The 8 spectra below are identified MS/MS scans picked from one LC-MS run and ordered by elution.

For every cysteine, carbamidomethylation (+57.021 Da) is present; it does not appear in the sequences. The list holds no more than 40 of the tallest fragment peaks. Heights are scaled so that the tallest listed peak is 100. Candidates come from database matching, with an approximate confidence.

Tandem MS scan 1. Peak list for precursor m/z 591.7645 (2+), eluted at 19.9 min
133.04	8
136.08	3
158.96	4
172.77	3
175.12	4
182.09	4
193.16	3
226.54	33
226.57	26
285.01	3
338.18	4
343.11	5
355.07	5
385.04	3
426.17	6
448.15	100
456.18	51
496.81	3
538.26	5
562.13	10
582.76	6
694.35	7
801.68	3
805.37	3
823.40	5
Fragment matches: C(cam) immonium 133.04, Y immonium 136.08, y1 175.12, b2-H2O 182.09, y2 338.18, b3-NH3 343.11, y4 538.26, precursor-H2O 2+ 582.76, y6 694.35, y7 823.40
Putative peptide: QACEGVAEYR
Estimated probability: 0.99
Mods: only the fixed ones | Theoretical neutral mass: 1181.5135 Da | Bond coverage: 5 of 9 | Stretches of unproven order: Q1-C3, G5-V6, A7-E8

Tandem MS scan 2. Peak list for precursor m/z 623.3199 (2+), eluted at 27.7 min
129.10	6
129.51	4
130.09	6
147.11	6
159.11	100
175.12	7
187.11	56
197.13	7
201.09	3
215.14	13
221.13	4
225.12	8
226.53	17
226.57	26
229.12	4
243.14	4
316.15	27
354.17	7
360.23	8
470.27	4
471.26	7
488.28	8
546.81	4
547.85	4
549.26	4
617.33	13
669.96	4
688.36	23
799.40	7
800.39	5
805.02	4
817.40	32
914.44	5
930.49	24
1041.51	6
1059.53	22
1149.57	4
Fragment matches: y1-H2O 129.10, y1-NH3 130.09, y1 147.11, a2 159.11, b2 187.11, int(EA) 201.09, int(EL-CO) 215.14, int(EL-H2O) 225.12, int(VE) 229.12, int(EL) 243.14, b3 316.15, y3 360.23, y4-H2O 470.27, y4-NH3 471.26, y4 488.28, y5 617.33, y6 688.36, y7-H2O 799.40, y7 817.40, y8 930.49, y9-H2O 1041.51, y9 1059.53
Putative peptide: SVELEAEQNVK
Estimated probability: 0.99
Mods: none | Theoretical neutral mass: 1244.6248 Da | Bond coverage: 8 of 10 | Stretches of unproven order: S1-V2, N9-V10

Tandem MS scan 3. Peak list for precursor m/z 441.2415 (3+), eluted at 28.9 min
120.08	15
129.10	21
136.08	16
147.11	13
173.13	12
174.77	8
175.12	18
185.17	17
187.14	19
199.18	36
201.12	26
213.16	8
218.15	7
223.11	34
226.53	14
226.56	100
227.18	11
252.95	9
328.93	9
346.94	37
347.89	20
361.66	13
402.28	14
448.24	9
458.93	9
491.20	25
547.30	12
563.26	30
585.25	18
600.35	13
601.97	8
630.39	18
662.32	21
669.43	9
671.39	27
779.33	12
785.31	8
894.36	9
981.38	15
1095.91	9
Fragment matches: y1-H2O 129.10, Y immonium 136.08, y1 147.11, y2-NH3 201.12, y2 218.15, y4 448.24, y5 547.30, b4 563.26, b5 662.32
Putative peptide: QRYDVIVTEAK
Estimated probability: 0.99
Mods: none | Theoretical neutral mass: 1320.7038 Da | Bond coverage: 6 of 10 | Stretches of unproven order: Q1-D4, T8-E9

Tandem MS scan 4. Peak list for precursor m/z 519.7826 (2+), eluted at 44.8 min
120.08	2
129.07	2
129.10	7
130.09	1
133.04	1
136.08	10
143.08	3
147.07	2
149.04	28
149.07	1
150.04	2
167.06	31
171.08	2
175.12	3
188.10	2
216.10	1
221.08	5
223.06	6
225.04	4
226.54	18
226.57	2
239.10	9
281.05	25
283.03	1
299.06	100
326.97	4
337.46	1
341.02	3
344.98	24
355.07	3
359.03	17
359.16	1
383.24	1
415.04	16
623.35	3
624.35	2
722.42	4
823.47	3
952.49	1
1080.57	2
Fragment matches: F immonium 120.08, y1 175.12, a2 188.10, b2 216.10, y5 623.35, y6 722.42, y7 823.47
Putative peptide: NTTVSTFLR
Estimated probability: 0.90
Mods: none | Theoretical neutral mass: 1037.5506 Da | Bond coverage: 4 of 8 | Stretches of unproven order: N1-T2, S5-L8

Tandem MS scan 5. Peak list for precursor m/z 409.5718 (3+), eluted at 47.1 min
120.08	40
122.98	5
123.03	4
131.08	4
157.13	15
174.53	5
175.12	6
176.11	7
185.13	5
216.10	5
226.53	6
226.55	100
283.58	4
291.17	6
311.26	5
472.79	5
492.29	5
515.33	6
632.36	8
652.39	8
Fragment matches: F immonium 120.08, y1 175.12, y4 515.33, y5 652.39
Putative peptide: FTNLVHNIIR
Estimated probability: 0.90
Mods: none | Theoretical neutral mass: 1225.6931 Da | Bond coverage: 3 of 9 | Stretches of unproven order: F1-V5, N7-I9

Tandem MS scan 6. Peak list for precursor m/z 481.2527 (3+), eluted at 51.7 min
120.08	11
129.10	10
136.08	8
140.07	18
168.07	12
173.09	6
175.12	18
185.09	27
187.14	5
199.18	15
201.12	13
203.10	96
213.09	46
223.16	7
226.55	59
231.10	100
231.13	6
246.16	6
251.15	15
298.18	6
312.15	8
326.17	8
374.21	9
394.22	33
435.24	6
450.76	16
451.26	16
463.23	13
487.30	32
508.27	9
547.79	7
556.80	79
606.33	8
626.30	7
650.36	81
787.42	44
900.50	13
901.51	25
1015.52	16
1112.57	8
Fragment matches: Y immonium 136.08, y1 175.12, a2 203.10, b2-H2O 213.09, int(LH-CO) 223.16, b2 231.10, y2 246.16, int(LH) 251.15, b3-H2O 312.15, int(EVP) 326.17, y3 374.21, y6 2+ 394.22, y7 2+ 450.76, y7 2+ isotope 451.26, int(PDLH) 463.23, y4 487.30, y8 2+ 508.27, y9-H2O 2+ 547.79, y9 2+ 556.80, y10 2+ 606.33, int(PDLHY) 626.30, y5 650.36, y6 787.42, y7 900.50, y8 1015.52, y9 1112.57
Putative peptide: TEVPDLHYLQAR
Estimated probability: 0.99
Mods: none | Theoretical neutral mass: 1440.7361 Da | Bond coverage: 10 of 11 | Stretches of unproven order: T1-E2

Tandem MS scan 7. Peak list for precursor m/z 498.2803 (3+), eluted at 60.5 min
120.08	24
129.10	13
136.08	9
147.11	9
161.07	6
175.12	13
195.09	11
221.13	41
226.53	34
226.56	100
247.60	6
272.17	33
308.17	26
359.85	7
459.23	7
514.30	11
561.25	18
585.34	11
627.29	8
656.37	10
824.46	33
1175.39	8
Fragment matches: F immonium 120.08, y1 175.12, a2 221.13, y2 272.17, y4 514.30, y5 585.34, y6 656.37, y8 824.46
Putative peptide: TFLGHLPAAALEPR
Estimated probability: 0.90
Mods: none | Theoretical neutral mass: 1491.8198 Da | Bond coverage: 6 of 13 | Stretches of unproven order: T1-L6, P7-A8, L11-E12

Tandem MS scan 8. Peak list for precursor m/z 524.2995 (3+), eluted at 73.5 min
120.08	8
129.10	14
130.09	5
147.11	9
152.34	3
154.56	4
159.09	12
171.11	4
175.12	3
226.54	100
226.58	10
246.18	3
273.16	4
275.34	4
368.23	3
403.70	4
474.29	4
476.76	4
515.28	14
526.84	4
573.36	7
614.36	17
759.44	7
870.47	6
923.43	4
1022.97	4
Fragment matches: y1-H2O 129.10, y1-NH3 130.09, y1 147.11, W immonium 159.09, y2 246.18, b3 273.16, b4-H2O 368.23, y4 474.29, b5 515.28, y5 573.36, b6 614.36, y6 759.44
Putative peptide: SGKLEVPTWVDIVK
Estimated probability: 0.99
Mods: none | Theoretical neutral mass: 1569.8766 Da | Bond coverage: 8 of 13 | Stretches of unproven order: S1-K3, L4-E5, P7-T8, D11-I12

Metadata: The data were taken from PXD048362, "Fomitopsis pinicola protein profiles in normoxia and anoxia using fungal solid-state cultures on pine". organism=Fomitopsis pinicola. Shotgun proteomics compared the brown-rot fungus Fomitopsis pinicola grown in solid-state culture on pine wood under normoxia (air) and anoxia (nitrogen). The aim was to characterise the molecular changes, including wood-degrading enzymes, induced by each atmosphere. Proteins were subjected to digestion with trypsin. The data come from Orbitrap Exploris 480.